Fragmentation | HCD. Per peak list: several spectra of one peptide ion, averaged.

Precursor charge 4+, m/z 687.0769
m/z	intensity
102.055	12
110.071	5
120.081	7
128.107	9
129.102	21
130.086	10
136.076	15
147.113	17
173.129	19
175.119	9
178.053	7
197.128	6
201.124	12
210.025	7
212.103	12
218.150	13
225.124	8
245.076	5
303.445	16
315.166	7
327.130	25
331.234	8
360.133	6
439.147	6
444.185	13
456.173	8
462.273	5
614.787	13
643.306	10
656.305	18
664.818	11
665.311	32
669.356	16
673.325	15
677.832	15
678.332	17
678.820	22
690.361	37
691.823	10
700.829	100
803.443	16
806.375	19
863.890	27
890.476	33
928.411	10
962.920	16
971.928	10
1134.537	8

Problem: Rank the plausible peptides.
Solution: DRGDLRQSNGETAPNDESINNMLAK
Match probability: 99%

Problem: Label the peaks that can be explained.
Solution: 147.113 y1, 218.150 y2, 331.234 y3, 462.273 y4, 690.361 y6, 803.443 y7, 890.476 y8, 1134.537 y10, 673.325 y12^2+, 444.185 b4, 614.787 b11^2+, 665.311 b12^2+, 700.829 b13^2+, 806.375 b15^2+, 863.890 b16^2+, 928.411 b17^2+, 971.928 b18^2+, 129.102 y1-18, 130.086 y1-17, 201.124 y2-17, 656.305 b12-18^2+, 691.823 b13-18^2+, 962.920 b18-18^2+, 212.103 int. PN, 245.076 int. DE, 315.166 int. SIN, 327.130 int. PND, 360.133 int. NNM, 456.173 int. PNDE, 102.055 immonium E